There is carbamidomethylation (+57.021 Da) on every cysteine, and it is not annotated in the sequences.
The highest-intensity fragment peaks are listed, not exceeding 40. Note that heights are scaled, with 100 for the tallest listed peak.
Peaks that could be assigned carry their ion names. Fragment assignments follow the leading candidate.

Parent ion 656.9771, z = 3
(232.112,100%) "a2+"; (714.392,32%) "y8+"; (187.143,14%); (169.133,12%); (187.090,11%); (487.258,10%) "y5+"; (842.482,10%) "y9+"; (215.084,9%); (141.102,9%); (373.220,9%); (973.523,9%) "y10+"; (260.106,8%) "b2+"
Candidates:
#1 CVTLDYDEMKGVASGAPR - 0.90
PTMs: only the fixed ones
Formula: C82H133N23O29S2
Mass error: +0.7 ppm
Bond coverage: 5 of 17
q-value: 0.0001
Measured neutral mass: 1967.909 Da
Order not shown by the fragments: C1-V2, T3-E8, G11-A13, S14-R18

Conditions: The sample was sourced from Microbacterium sp. LEw-1055. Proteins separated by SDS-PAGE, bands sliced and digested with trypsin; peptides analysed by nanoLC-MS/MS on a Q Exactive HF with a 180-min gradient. Digest: trypsin. The experiment used Q Exactive HF as its mass spectrometer.